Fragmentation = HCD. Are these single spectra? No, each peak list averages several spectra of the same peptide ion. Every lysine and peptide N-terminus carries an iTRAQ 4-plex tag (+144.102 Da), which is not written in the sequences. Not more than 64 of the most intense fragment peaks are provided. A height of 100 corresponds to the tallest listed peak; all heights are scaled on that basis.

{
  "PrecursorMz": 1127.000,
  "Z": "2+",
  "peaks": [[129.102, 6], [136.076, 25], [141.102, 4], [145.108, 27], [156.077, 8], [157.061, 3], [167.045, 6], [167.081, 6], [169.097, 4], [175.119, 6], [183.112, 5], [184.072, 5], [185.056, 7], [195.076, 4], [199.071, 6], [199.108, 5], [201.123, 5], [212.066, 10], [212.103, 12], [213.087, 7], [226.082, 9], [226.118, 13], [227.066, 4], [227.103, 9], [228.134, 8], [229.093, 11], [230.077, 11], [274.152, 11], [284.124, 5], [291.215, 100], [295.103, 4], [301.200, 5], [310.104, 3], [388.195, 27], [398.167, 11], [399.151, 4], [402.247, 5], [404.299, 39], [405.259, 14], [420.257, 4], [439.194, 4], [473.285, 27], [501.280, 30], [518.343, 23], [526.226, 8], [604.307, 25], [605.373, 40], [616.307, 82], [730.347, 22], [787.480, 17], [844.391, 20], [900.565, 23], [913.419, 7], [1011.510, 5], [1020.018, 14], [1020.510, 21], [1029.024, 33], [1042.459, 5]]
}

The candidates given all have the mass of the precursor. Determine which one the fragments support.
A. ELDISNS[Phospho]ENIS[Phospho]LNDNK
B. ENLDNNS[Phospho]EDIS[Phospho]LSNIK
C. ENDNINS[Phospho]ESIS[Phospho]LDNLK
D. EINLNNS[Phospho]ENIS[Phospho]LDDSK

B, ENLDNNS[Phospho]EDIS[Phospho]LSNIK.

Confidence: 95%
Labelled peaks: 145.108 -> intact tag; 183.112 -> LS-18 internal; 201.123 -> LS internal; 228.134 -> NL internal; 229.093 -> NN internal; 230.077 -> DN internal; 274.152 -> b1; 291.215 -> y1; 388.195 -> b2; 404.299 -> y2; 473.285 -> a3; 501.280 -> b3; 518.343 -> y3; 605.373 -> y4; 616.307 -> b4; 730.347 -> b5; 787.480 -> y6-98; 844.391 -> b6; 900.565 -> y7-98; 913.419 -> b7-98; 1042.459 -> b8-98